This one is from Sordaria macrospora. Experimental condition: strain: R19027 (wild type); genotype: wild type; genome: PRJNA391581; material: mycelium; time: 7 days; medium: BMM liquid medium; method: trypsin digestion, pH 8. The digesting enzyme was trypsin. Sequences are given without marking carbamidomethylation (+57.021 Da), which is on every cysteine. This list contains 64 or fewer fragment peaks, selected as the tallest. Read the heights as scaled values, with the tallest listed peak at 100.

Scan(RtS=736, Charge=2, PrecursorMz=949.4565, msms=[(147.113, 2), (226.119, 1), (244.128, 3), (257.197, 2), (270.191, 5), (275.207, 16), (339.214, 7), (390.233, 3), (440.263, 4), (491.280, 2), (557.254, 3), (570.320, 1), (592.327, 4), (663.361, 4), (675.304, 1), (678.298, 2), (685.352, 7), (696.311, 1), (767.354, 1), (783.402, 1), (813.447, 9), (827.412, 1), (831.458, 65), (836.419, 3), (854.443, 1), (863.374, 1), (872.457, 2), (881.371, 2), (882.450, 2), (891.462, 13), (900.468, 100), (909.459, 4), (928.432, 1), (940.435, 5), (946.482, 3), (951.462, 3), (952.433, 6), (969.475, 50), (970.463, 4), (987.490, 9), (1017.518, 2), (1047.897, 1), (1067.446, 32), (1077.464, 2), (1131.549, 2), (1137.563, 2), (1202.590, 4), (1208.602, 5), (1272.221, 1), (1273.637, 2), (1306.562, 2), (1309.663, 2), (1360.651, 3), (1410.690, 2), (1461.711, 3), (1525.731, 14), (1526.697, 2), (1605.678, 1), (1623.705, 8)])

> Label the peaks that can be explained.
147.113 y1 +K; 275.207 y2 +K; 390.233 y3 +D; 491.280 y4 +T; 592.327 y5 +T; 663.361 y6 +A; 831.458 y8 +PA; 946.482 y9 +D; 1017.518 y10 +A; 1131.549 y11 +N; 1202.590 y12 +A; 1273.637 y13 +A; 1360.651 y14 +S; 1461.711 y15 +T; 270.191 b2 +RL; 696.311 b6; 767.354 b7 +A; 881.371 b8 +N; 952.433 b9 +A; 1067.446 b10 +D; 1306.562 b13 +PAA; 1623.705 b16 +TTD; 257.197 y2-18; 813.447 y8-18; 339.214 b3-98; 440.263 b4-98; 678.298 b6-18; 783.402 b8-98; 863.374 b8-18; 854.443 b9-98; 969.475 b10-98; 1137.563 b12-98; 1208.602 b13-98; 1309.663 b14-98; 1410.690 b15-98; 1525.731 b16-98; 1605.678 b16-18; 827.412 b17-98(2+); 900.468 precursor-98(2+); 940.435 precursor-18(2+); 244.128 int DK; 557.254 int PAATTD

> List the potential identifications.
RLS[+79.9663]TSAANADPAATTDKK
Reliability: very high, 98%
Also possible: none in contention

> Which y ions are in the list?
y1, y2, y3, y4, y5, y6, y8, y9, y10, y11, y12, y13, y14 and y15.

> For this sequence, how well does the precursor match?
The calculated m/z comes out at 949.4544, for an error of +2.2 ppm.